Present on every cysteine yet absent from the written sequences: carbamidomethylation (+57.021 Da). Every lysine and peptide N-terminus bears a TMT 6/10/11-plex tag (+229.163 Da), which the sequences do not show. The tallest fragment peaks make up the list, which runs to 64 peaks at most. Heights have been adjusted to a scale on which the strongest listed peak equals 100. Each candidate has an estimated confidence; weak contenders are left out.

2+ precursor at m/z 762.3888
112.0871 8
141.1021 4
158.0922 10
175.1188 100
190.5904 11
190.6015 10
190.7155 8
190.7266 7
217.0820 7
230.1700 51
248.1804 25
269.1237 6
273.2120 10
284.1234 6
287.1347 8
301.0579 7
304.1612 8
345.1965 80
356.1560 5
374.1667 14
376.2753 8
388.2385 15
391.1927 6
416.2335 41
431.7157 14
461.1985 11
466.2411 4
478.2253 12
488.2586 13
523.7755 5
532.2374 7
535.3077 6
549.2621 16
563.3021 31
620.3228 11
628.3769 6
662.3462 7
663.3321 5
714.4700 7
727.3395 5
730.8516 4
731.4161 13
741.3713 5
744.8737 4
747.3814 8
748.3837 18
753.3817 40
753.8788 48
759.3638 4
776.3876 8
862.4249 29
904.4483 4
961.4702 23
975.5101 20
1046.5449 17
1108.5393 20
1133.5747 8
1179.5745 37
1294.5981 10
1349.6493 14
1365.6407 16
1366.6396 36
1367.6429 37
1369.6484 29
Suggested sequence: DAFGQNIASSER 99%
Molecular formula: C61[13C]4H103N18[15N]O23; Calculated mass: 1522.7579 Da; Precursor mass error: +3.4 ppm; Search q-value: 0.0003; From protein: FprA family A-type flavoprotein (DQK91_13865, A0A6P1ZEH7); Protein's organism: Oceanidesulfovibrio marinus; Observed mass: 1522.763 Da; Stretches of unproven order: none
Explained peaks: imm R-NH3 at 112.0871, y1-NH3 at 158.0922, y1 at 175.1188, SE internal at 217.0820, tag ion at 230.1700, y2-NH3 at 287.1347, y2 at 304.1612, b1 at 345.1965, y3-NH3 at 374.1667, a2 at 388.2385, y3 at 391.1927, b2 at 416.2335, y4-NH3 at 461.1985, y4 at 478.2253, y5-NH3 at 532.2374, a3 at 535.3077, y5 at 549.2621, b3 at 563.3021, b4 at 620.3228, y6 at 662.3462, b5 at 748.3837, parent-H2O++ at 753.3817, parent-NH3++ at 753.8788, y7-NH3 at 759.3638, y7 at 776.3876, b6 at 862.4249, y8 at 904.4483, y9 at 961.4702, b7 at 975.5101, b8 at 1046.5449, y10 at 1108.5393, b9 at 1133.5747, y11 at 1179.5745, b11 at 1349.6493

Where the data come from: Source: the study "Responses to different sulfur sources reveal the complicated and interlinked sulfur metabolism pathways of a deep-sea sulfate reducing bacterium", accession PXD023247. Taxonomy: Oceanidesulfovibrio marinus. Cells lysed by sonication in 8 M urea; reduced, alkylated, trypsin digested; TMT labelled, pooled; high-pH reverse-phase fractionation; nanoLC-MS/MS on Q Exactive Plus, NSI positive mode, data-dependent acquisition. Digestion was done with trypsin. Mass spectrometer: Q Exactive Plus. Fragmentation method: HCD.